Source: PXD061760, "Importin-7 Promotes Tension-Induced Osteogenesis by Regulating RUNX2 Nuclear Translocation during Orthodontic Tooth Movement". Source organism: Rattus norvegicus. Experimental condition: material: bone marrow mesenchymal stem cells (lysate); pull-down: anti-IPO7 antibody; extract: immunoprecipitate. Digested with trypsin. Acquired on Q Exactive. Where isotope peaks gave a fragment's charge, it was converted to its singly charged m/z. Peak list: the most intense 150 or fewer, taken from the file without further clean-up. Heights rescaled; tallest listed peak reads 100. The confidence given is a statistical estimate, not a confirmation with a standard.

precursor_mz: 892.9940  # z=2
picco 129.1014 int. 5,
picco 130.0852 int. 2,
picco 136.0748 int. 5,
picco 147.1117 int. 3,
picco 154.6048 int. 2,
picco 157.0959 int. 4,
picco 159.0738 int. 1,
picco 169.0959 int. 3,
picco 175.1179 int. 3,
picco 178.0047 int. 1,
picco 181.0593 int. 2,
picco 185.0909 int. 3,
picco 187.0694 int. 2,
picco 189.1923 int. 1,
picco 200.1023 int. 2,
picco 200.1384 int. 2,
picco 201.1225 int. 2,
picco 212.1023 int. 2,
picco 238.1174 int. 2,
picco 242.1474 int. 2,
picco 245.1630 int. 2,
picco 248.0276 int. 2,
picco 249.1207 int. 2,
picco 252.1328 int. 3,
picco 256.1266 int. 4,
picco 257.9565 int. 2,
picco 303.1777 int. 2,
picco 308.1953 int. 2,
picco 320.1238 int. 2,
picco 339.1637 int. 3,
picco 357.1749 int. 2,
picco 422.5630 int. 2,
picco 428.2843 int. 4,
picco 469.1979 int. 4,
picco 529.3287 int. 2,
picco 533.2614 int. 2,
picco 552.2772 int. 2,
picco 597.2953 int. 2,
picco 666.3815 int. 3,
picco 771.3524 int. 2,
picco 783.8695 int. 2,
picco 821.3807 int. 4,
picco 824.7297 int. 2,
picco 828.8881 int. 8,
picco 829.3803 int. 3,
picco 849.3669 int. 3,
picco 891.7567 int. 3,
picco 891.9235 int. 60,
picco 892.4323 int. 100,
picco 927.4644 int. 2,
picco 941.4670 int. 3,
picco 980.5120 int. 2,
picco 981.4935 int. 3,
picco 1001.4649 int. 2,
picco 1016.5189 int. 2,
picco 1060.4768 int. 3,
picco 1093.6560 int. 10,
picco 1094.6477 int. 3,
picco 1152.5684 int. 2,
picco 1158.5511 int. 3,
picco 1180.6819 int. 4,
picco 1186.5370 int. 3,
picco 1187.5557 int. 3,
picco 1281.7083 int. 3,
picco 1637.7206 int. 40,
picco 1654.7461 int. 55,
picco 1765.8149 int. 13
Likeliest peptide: SPATFTSPPIGTVTPALK (good)
Modified residues: none
Precursor mass error: +0.8 ppm
Matched intensity: 11%
Cleavages seen: 8 of 17
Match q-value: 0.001
Stretches of unproven order: S1-P2, F5-T6, P8-V13, P15-L17
Peak assignments: y(1)-H2O = 129.1014 | y(1)-NH3 = 130.0852 | y(1) = 147.1117 | a(2) = 157.0959 | b(2) = 185.0909 | b(3)-H2O = 238.1174 | b(3) = 256.1266 | b(4)-H2O = 339.1637 | b(4) = 357.1749 | y(4) = 428.2843 | y(5) = 529.3287 | b(10)-H2O = 981.4935 | y(11) = 1093.6560 | y(12) = 1180.6819